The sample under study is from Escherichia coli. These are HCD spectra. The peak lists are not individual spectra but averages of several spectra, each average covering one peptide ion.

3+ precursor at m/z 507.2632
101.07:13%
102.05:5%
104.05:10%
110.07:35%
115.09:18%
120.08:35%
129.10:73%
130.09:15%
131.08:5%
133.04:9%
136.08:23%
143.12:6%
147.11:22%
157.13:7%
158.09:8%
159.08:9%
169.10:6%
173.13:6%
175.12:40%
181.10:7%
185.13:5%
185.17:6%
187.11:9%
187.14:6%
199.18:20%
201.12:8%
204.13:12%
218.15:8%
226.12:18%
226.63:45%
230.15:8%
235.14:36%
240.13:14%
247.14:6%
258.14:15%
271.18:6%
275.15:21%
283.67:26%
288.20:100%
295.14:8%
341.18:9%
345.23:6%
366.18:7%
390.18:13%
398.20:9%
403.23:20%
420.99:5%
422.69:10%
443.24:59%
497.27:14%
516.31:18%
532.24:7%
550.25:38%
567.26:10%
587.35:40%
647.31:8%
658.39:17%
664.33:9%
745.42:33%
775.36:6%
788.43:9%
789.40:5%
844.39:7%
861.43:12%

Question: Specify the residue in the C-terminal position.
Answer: Arginine [R].

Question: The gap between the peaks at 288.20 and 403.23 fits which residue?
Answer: The gap equals 115.03 and corresponds to aspartate (D), which has a residue mass of 115.03.

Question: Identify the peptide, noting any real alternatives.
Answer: KEEYPQSAAIDLR (very strong)

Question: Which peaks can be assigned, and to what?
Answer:
Q immonium	101.07
E immonium	102.05
Y immonium	136.08
y1-NH3	158.09
y1	175.12
a2	230.15
b2-H2O	240.13
b2	258.14
y2-NH3	271.18
y2	288.20
y3	403.23
b7-H2O++	422.69
y4	516.31
b4-H2O	532.24
b4	550.25
y5	587.35
b5	647.31
y6	658.39
b12-H2O++	664.33
y7	745.42
b6	775.36
b7-H2O	844.39

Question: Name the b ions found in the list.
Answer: b2, b4, b5 and b6.